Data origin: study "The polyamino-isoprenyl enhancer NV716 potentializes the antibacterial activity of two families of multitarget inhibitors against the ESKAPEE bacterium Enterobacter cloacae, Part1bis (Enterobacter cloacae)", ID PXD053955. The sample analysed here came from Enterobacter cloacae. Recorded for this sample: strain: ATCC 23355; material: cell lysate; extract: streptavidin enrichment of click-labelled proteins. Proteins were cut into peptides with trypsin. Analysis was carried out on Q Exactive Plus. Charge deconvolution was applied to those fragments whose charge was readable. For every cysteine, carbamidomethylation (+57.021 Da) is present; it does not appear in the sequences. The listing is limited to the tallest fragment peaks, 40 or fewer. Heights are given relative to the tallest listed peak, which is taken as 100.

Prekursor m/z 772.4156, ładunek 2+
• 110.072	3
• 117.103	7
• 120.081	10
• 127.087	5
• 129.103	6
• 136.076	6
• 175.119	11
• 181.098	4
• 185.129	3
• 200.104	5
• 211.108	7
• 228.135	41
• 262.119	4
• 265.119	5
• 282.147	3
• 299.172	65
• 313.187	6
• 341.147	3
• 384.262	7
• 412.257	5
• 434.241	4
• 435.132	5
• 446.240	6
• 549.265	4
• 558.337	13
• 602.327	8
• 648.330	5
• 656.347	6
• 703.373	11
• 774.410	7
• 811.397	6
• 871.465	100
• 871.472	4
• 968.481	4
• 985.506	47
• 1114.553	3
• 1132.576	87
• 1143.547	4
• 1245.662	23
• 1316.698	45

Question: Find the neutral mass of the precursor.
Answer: Computed: 1542.817 Da. Method: (m/z − 1.00728) × 2.

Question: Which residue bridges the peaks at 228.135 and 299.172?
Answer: Peak-to-peak difference 71.037; matches alanine (A), residue mass 71.037.

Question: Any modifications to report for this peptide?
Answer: No modification to report.

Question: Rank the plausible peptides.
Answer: VQAIFNPATGEQIR
Probability correct: 99%

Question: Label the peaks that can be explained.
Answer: 120.081 = immonium F, 175.119 = y1, 185.129 = internal AI, 200.104 = internal QA, 211.108 = b2-NH3, 228.135 = b2, 262.119 = internal FN, 282.147 = b3-NH3, 299.172 = b3, 313.187 = internal QAI, 384.262 = a4, 412.257 = b4, 446.240 = internal AIFN, 602.327 = y5, 656.347 = b6-NH3, 703.373 = y6, 774.410 = y7, 871.465 = y8, 968.481 = y9-NH3, 985.506 = y9, 1132.576 = y10, 1245.662 = y11, 1316.698 = y12